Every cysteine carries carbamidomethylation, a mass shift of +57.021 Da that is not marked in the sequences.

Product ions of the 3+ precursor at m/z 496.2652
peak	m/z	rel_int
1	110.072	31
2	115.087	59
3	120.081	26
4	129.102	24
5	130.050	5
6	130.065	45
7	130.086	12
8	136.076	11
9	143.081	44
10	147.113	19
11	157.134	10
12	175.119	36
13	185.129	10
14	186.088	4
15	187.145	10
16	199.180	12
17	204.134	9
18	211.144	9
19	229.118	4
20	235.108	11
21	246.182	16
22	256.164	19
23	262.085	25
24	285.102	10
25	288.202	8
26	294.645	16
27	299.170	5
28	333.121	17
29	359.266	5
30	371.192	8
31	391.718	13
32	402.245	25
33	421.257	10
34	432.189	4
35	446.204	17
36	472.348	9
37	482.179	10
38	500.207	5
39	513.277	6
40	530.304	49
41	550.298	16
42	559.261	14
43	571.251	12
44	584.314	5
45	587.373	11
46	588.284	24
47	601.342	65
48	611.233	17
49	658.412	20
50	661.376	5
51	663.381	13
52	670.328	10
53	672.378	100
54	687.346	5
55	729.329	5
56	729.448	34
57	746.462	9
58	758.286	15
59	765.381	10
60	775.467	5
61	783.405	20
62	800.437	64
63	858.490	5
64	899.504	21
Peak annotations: 175.12 (y1 +R), 288.20 (y2 +L), 402.25 (y3 +N), 530.30 (y4 +Q), 601.34 (y5 +A), 672.38 (y6 +A), 800.44 (y7 +Q), 899.50 (y8 +V), 143.08 (b2 +AA), 256.16 (b3 +L), 588.28 (b6 +ANM(ox)), 687.35 (b7 +V), 513.28 (y4-NH3), 584.31 (y5-NH3), 783.41 (y7-NH3), 571.25 (b6-NH3), 670.33 (b7-NH3), 115.09 (a2), 157.13 (internal-AL-CO), 185.13 (internal-AL), 186.09 (internal-AN), 262.09 (internal-NM(ox)), 299.17 (internal-LAN), 333.12 (internal-ANM(ox)), 432.19 (internal-ANM(ox)V), 446.20 (internal-LANM(ox))
Sequence: AALANM(ox)VQAAQNLR
Match confidence: 99%
PTMs: oxidation on M6; Formula: C61H107N21O20S; Explained intensity: 57%; Cleavages seen: 10 of 13; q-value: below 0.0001; Neutral mass: 1485.774 Da; Residues whose order the peaks leave open: A4-M6

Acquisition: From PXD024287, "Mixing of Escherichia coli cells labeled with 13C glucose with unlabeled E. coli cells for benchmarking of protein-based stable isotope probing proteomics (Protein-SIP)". Sample from Escherichia coli. The sample: strain: K-12; material: cell pellet; medium: M9 minimal medium with glucose. Protease for the digest: trypsin. Precursors were fragmented using HCD; instrument: Q Exactive Plus.